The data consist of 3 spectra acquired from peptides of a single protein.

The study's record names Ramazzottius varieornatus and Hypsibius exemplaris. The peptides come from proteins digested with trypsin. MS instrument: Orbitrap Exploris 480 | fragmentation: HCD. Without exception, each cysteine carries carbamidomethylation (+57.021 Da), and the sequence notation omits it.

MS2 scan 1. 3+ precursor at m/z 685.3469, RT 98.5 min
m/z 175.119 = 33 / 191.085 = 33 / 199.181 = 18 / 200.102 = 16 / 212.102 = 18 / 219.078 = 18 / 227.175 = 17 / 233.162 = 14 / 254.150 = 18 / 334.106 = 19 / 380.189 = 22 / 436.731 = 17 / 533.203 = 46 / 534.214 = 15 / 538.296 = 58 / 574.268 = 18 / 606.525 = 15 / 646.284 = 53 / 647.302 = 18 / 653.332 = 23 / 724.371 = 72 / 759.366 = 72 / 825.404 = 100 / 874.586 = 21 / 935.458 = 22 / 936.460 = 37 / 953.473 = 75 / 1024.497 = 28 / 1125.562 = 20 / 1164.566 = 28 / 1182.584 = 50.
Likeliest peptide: M[+15.9949]ADQAILIGTAQTADSYLR
Posterior probability: 0.99
Peak annotations: {"825.404": "y_7", "953.473": "y_8", "759.366": "b_7", "724.371": "y_6", "538.296": "y_4", "646.284": "b_6", "1182.584": "y_11", "533.203": "b_5", "936.460": "y_8-17", "191.085": "a_2", "175.119": "y_1", "1024.497": "y_9", "1164.566": "y_11-18", "653.332": "y_5", "935.458": "y_8-18", "1125.562": "y_10", "334.106": "b_3", "219.078": "b_2", "199.181": "internal IL-28", "227.175": "internal IL", "200.102": "internal QA"}

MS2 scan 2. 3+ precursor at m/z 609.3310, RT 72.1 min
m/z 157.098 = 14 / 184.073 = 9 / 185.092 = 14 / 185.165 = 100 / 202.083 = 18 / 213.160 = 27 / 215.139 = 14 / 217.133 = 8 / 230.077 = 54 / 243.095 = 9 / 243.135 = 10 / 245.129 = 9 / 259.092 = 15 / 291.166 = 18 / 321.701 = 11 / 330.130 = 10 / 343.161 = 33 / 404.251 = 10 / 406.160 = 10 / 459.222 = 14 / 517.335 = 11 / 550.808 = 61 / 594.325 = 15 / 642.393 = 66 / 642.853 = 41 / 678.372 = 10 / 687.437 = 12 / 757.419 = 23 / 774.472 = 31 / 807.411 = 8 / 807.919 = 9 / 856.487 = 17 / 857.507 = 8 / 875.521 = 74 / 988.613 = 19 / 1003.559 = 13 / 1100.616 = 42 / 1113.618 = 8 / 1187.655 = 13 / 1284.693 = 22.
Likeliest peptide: VIEEAPSPFVDPELRK
Posterior probability: 0.99
Peak annotations: {"185.165": "a_2", "642.393": "y_5", "550.808": "y_9^2", "1100.616": "y_9", "642.853": "y_11^2", "213.160": "b_2", "757.419": "y_6", "1284.693": "y_11", "856.487": "y_7", "259.092": "internal EE", "594.325": "y_10^2", "215.139": "internal IE-28", "185.092": "internal PS", "157.098": "internal PS-28", "459.222": "internal PFVD", "1003.559": "y_8", "321.701": "y_5^2", "678.372": "y_12^2", "243.135": "internal IE", "330.130": "internal EEA", "807.919": "y_14^2 iso1", "245.129": "internal PF", "807.411": "y_14^2", "217.133": "internal PF-28"}

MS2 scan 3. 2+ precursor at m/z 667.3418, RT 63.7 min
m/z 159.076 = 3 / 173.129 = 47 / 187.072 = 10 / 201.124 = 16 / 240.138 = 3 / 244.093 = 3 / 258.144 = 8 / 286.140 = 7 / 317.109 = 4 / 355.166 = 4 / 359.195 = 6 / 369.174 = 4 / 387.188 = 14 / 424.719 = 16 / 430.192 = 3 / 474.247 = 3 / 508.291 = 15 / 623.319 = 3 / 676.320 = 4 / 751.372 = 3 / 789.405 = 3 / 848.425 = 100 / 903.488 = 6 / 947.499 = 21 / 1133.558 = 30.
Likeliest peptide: SIGEVPQDGYIR
Posterior probability: 0.99
Peak annotations: {"848.425": "y_7", "173.129": "a_2", "1133.558": "y_10", "947.499": "y_8", "424.719": "y_7^2", "201.124": "b_2", "508.291": "y_4", "387.188": "b_4", "187.072": "internal GE", "258.144": "b_3", "286.140": "internal GEV", "359.195": "a_4", "369.174": "b_4-18", "474.247": "y_8^2", "244.093": "internal QD", "623.319": "y_5", "751.372": "y_6", "159.076": "internal GE-28", "240.138": "b_3-18"}

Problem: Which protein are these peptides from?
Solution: Propionyl-CoA carboxylase alpha chain, mitochondrial (RvY_07229-1, A0A1D1V9W7, Ramazzottius varieornatus).

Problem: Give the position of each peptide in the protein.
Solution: MADQAILIGTAQTADSYLR (94-112), VIEEAPSPFVDPELRK (288-303), SIGEVPQDGYIR (416-427).

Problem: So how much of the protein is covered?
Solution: The covered part amounts to 47 of 747 residues (6%).